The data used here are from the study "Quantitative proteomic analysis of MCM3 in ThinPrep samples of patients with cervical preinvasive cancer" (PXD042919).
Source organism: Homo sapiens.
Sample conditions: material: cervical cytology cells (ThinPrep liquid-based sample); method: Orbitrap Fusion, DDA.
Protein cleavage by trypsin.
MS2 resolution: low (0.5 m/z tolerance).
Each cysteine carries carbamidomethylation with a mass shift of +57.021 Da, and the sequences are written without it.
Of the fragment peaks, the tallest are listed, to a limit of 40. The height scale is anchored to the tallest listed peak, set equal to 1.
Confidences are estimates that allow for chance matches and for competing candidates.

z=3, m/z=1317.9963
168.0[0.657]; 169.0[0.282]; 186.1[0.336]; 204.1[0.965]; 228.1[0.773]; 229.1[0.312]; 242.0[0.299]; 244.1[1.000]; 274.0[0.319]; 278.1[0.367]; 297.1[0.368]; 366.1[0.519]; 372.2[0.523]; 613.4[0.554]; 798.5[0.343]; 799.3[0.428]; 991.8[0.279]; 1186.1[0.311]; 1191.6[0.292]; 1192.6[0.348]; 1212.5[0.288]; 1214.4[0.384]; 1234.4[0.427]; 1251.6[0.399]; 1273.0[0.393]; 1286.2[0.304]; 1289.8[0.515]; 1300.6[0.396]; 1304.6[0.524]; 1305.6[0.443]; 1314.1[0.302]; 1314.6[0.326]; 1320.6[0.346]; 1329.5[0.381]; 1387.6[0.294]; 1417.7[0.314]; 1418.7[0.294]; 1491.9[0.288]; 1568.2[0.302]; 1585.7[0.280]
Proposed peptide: VQSINYNPFDQKLYVYNDGYLLNYDLSVLQKPQ
Probability correct: 0.90
Close rivals: -
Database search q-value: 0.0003 | From protein: Olfactomedin-4 (OLFM4, Q6UX06) | Organism: Homo sapiens | Observed mass: 3950.967 Da
Fragment annotation: 228.1 is b2; 244.1 is y2; 297.1 is b3-H2O; 372.2 is y3; 613.4 is y5; 799.3 is y7; 1304.6 is y11; 1305.6 is y11 M+1; 1387.6 is y23(2+); 1417.7 is y12; 1418.7 is y12 M+1; 1568.2 is b26-H2O(2+)